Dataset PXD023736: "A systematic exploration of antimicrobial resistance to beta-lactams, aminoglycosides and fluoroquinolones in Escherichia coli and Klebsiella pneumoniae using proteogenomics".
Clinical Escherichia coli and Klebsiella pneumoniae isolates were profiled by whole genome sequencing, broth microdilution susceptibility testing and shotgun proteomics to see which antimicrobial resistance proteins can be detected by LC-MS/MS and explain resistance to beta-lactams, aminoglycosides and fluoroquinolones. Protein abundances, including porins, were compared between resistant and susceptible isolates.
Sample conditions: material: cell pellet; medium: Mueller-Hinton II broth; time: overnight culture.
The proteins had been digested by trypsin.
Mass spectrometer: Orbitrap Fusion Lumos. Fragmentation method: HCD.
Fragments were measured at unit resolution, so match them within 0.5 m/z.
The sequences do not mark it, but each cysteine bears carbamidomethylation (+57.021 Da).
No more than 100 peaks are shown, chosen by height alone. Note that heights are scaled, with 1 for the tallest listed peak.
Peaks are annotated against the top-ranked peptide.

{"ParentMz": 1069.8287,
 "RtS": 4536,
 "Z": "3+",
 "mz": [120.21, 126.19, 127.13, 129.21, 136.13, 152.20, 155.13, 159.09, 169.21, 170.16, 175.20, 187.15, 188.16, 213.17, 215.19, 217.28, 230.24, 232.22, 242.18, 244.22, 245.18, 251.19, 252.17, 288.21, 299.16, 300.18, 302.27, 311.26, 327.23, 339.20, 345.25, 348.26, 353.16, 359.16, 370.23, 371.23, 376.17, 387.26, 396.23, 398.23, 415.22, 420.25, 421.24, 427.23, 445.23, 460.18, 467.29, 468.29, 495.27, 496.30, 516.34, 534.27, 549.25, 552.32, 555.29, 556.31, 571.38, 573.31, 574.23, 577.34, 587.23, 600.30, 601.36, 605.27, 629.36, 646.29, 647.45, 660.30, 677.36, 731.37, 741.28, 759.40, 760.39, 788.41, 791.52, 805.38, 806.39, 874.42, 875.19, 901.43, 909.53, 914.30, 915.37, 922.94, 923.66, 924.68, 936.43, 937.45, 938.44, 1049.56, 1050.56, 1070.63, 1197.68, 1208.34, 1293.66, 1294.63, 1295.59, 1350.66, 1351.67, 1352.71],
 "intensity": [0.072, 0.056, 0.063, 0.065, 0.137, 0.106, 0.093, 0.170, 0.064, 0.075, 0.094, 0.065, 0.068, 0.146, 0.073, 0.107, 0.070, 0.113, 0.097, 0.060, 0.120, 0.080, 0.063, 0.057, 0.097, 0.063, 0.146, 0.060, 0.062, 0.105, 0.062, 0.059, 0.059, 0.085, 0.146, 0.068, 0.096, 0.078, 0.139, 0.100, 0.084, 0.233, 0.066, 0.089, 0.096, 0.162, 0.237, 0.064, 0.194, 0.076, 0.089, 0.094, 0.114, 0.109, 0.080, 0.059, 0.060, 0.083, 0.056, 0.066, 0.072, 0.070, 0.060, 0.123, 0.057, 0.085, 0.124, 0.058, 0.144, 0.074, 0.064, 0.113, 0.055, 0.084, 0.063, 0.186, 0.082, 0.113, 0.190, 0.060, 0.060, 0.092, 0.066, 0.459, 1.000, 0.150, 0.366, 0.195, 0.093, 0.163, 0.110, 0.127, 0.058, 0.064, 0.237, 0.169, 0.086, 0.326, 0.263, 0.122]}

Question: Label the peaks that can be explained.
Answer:
120.21	imm. F
136.13	imm. Y
159.09	imm. W
175.20	y1
215.19	y2-NH3
232.22	y2
288.21	b2
327.23	b3-H2O
339.20	y6++
420.25	y4
421.24	y4 isotope
549.25	y5
646.29	b5
647.45	y11++
660.30	y6-NH3
677.36	y6
741.28	b6-H2O
759.40	b6
760.39	b6 isotope
788.41	y7-NH3 or y15-H2O++
805.38	y7
806.39	y7 isotope
874.42	y17++
922.94	y18++
936.43	y8
937.45	y8 isotope
1049.56	y9
1050.56	y9 isotope
1293.66	y11
1294.63	y11 isotope
1350.66	y12
1351.67	y12 isotope

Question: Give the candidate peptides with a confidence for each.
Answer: WTGWDIPDYSAAPPGSGVGPFIMQQEGMGR
How sure: 99%

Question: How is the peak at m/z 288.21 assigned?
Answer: m/z: 288.21 | Ion: b2 | Description: the first 2 residues (WT), charge 1+